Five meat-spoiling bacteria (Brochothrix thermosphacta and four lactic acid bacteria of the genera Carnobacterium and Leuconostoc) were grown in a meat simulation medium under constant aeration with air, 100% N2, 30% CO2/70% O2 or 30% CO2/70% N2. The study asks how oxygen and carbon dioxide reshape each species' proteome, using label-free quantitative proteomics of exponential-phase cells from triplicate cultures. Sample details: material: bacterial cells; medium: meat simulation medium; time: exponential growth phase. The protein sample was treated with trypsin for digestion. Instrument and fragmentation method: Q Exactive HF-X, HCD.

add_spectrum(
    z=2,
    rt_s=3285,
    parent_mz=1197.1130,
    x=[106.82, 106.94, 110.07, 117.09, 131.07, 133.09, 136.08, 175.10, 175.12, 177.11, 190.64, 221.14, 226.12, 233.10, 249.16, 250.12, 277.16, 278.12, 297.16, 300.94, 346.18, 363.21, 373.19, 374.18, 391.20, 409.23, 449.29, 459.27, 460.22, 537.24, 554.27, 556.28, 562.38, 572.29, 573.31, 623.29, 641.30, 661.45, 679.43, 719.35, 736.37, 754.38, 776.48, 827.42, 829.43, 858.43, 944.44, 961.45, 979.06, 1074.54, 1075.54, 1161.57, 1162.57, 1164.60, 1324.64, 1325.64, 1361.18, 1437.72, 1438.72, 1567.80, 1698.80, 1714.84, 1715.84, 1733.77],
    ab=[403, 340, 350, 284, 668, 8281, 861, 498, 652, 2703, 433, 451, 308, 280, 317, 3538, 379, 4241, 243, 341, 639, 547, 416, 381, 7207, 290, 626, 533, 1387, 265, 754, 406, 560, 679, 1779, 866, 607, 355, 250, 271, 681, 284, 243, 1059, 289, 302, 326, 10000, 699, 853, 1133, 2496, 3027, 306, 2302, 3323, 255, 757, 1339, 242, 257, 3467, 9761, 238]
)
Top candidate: VVLHLVDMSGIEGTDPYTQYR
Match confidence: 90%
Competing matches: -
Modified residues: none | Molecular formula: C106H165N27O34S | Theoretical neutral mass: 2392.1733 Da | Error: +15.9 ppm | Share of listed intensity explained: 12% | Cleavages seen: 6 of 20 | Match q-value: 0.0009 | Source protein: GTPase Obg (obgE, A0ABS7V2V3)
Peak annotations:
H immonium 110.07
Y immonium 136.08
y1 175.12
b4 449.29
b5 562.38
b6 661.45
b7 776.48
y6 827.42
y11-H2O 1324.64
y11-H2O 13C 1325.64